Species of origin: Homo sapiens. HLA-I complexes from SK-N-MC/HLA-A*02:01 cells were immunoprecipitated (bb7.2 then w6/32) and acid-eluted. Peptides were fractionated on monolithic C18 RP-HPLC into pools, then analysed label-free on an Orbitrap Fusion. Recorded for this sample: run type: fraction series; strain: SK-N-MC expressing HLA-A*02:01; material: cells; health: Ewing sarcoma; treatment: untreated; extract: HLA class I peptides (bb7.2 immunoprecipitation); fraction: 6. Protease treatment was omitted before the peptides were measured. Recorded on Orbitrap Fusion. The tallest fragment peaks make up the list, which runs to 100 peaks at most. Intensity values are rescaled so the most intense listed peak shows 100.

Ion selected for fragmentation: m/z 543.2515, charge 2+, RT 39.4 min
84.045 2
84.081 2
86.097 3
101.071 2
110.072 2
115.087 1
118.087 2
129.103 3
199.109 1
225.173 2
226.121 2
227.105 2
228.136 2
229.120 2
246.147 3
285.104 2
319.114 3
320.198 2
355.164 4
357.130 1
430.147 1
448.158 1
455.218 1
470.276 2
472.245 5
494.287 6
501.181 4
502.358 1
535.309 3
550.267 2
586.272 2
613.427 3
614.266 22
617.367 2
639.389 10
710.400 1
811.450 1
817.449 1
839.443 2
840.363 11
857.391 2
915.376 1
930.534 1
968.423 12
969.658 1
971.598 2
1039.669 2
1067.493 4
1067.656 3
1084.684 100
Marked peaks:
mz,ion
118.087,y1
246.147,y2
472.245,y4
285.104,b2
501.181,b4
614.266,b5
840.363,b7
968.423,b8
228.136,y2-H2O
229.120,y2-NH3
455.218,y4-NH3
550.267,b5-CH4SO
586.272,a5
355.164,PEQ internal
84.045,immonium E-H2O
86.097,immonium L/I
101.071,immonium Q
110.072,immonium H
Interpretation: HM[Oxidation]SELPEQV
Posterior probability: 99%
Modifications: oxidation on M2 | Elemental formula: C45H72N12O17S | Precursor mass error: +2.3 ppm | Intensity explained: 33% | Bond coverage: 5 of 8 | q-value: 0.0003 | From protein: Zinc finger protein 131 (ZNF131, P52739) | Taxon: Homo sapiens | Order not fixed by the main ion series: H1-M2, S3-E4, P6-E7
Apparently also in the isolation window: RLAETRELV, charge 2, m/z 543.82; its peaks: b4 470.276, y5 617.367, y7 817.449, y8 930.534